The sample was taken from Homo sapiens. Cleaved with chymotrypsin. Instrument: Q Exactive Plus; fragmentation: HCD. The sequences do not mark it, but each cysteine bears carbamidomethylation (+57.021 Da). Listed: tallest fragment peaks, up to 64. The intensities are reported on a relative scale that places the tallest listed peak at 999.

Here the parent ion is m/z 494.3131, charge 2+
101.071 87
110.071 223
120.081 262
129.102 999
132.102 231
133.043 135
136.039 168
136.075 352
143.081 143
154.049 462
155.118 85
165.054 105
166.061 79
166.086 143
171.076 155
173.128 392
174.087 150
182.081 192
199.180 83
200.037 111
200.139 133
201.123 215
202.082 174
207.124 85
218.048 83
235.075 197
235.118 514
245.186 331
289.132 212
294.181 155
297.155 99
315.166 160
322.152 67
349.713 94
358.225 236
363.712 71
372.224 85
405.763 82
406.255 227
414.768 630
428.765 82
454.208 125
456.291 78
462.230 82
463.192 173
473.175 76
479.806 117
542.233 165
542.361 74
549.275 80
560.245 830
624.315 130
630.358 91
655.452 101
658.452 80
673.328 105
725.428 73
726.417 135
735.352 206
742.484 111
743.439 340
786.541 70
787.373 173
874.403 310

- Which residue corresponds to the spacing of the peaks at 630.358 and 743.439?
  A difference of 113.081 is observed; it matches leucine or isoleucine (L/I), residue mass 113.084.

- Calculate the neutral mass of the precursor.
  Applying (m/z − 1.00728) × 2 yields 986.612 Da.

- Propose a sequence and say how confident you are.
  NSKTKAIIL
ID confidence: very strong, 99%

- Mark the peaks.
  y1: 132.102
a2: 174.087
b2: 202.082
y2: 245.186
b7-NH3²⁺: 363.712
b7²⁺: 372.224
b8²⁺: 428.765
b6: 630.358
y6: 658.452
b7-H2O: 725.428
b7-NH3: 726.417
b7: 743.439
y7: 786.541

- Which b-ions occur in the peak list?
  b2, b6, b7 and b8.

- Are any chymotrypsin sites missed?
  Zero missed sites.